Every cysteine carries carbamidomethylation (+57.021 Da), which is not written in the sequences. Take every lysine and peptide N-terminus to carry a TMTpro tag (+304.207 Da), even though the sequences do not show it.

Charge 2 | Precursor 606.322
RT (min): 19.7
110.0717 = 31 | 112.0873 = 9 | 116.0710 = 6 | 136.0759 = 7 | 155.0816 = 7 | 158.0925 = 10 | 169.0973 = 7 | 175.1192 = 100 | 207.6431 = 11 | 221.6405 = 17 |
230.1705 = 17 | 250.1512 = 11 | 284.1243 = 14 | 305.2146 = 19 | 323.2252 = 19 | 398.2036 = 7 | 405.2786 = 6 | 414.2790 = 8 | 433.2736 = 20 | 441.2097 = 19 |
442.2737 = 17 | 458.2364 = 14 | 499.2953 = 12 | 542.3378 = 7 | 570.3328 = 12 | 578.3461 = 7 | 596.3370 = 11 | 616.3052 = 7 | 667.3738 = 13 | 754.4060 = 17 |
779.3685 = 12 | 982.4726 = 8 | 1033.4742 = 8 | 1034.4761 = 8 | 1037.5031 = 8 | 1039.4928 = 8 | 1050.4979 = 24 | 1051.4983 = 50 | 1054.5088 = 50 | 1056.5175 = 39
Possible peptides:
1. QYASPADR (confidence 99%)
Monoisotopic mass: 1210.6267 Da
Intensity explained: 41%
Bond coverage: 5 of 7
Neutral mass: 1210.629 Da
Annotation:
y(1)	175.1192
b(1)	433.2736
y(4)-NH3	441.2097
whole tag	305.2146
b(4)	754.4060
y(4)	458.2364
int. PAD	284.1243
b(3)	667.3738
y(7)	779.3685
b(2)	596.3370
y(1)-NH3	158.0925
imm. R-NH3	112.0873
y(6)	616.3052
imm. Y	136.0759
a(1)	405.2786

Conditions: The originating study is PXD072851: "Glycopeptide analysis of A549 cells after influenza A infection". Proteolytic enzyme: trypsin. MS/MS fragmentation: HCD.